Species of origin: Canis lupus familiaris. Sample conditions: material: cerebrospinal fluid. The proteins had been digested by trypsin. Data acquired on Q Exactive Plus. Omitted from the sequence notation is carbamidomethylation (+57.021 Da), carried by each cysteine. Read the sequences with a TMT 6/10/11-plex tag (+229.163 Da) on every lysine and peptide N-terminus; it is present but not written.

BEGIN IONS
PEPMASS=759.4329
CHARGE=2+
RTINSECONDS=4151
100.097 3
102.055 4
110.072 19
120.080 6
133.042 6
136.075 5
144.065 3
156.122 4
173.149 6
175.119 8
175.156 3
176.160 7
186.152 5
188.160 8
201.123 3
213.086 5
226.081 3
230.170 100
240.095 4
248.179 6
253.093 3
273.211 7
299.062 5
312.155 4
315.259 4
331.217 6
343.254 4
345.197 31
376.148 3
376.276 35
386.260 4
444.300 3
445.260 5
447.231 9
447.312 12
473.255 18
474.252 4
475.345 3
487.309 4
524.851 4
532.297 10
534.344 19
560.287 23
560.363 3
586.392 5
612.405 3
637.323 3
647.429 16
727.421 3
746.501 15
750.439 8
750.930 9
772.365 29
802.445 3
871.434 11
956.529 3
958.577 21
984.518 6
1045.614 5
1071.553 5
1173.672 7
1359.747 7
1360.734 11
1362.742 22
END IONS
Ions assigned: y1 (376.276); y2 (447.312); y3 (534.344); y4 (647.429); y5 (746.501); y7 (958.577); y8 (1045.614); y9 (1173.672); b1 (345.197); b2 (473.255); b3 (560.287); b5 (772.365); b6 (871.434); b7 (984.518); b8 (1071.553); a2 (445.260); a3 (532.297); a7 (956.529); int. LS (201.123); int. PD (213.086); int. PDV (312.155); cleaved tag (230.170)
Sequence: DQSPDVLSAK - 0.99
Mods: only the fixed ones; Molecular formula: C60[13C]8H114N14[15N]2O22; Mass error: +0.6 ppm; Matched intensity: 61%; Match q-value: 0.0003; Protein match: Inter-alpha-trypsin inhibitor heavy chain 4 (ITIH4, A0A8C0M760); Taxon: Canis lupus; Measured neutral mass: 1516.851 Da; Order not fixed by the main ion series: P4-D5